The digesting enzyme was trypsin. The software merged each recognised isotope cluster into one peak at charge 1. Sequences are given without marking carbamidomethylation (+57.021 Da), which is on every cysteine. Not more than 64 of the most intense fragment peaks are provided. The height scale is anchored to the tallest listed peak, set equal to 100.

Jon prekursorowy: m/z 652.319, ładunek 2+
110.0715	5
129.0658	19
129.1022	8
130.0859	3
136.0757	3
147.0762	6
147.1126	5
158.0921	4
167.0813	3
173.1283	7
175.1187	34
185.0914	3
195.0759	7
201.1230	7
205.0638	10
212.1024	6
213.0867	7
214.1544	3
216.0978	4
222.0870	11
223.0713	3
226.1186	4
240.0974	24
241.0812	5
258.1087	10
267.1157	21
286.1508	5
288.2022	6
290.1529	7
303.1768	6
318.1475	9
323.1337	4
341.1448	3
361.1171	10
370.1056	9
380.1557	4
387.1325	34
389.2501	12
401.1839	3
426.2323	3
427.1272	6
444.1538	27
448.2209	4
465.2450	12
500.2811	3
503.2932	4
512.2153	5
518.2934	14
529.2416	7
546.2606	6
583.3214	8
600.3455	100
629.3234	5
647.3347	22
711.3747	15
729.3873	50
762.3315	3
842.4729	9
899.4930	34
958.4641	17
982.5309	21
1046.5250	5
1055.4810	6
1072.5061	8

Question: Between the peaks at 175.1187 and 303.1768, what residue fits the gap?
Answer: The gap is 128.0581, which matches glutamine (Q), residue mass 128.0586.

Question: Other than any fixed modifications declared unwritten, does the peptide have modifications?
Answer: Yes, it has oxidation on M3.

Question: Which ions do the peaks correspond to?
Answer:
y1 175.12
y2 303.18
y4 503.29
y5 600.35
y6 729.39
y7 842.47
y8 899.49
y9 1046.53
b2 258.11
y1-17 158.09
y2-17 286.15
y5-17 583.32
y6-18 711.37
y9-64 982.53
b2-18 240.10
b2-17 241.08
b3-64 341.14
b3-18 387.13
b4-18 444.15
internal PS-18 167.08
internal SL-28 173.13
internal PS 185.09
internal SL 201.12
internal M(ox)G 205.06
internal M(ox)GI 318.15
internal PSLQ 426.23

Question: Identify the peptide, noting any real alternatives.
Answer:
1. EQM(ox)GIEPSLQR (high)

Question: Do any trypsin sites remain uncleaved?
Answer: None were missed.